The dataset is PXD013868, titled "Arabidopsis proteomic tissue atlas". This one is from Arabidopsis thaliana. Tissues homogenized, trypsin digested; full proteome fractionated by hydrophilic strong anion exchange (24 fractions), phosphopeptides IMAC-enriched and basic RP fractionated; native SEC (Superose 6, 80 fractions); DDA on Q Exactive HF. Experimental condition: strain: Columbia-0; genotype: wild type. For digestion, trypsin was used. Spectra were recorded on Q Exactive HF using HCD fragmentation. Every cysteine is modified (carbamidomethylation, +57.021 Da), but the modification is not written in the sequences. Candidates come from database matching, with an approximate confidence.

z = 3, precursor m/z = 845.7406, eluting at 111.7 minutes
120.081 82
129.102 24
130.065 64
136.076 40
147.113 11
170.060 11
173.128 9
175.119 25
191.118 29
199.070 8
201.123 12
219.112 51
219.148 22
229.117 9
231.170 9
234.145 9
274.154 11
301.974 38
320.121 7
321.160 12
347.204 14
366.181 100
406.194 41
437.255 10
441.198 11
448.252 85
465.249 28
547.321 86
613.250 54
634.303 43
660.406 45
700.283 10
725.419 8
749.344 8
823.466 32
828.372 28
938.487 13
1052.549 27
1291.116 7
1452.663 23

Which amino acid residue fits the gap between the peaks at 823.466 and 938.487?
The spacing of 115.021 matches aspartate (D), whose residue mass is 115.027.

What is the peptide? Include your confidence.
1) AFFVFGDSLVDNGNNDYLVTTAR, 99%

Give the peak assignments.
ion	m/z
y1	175.119
y3	347.204
y4	448.252
y5	547.321
y6	660.406
y7	823.466
y8	938.487
y9	1052.549
y13	1452.663
b2	219.112
b3	366.181
b4	465.249
a2	191.118
a4	437.255
internal-SL-CO	173.128
internal-SL	201.123
Imm-F	120.081
Imm-Y	136.076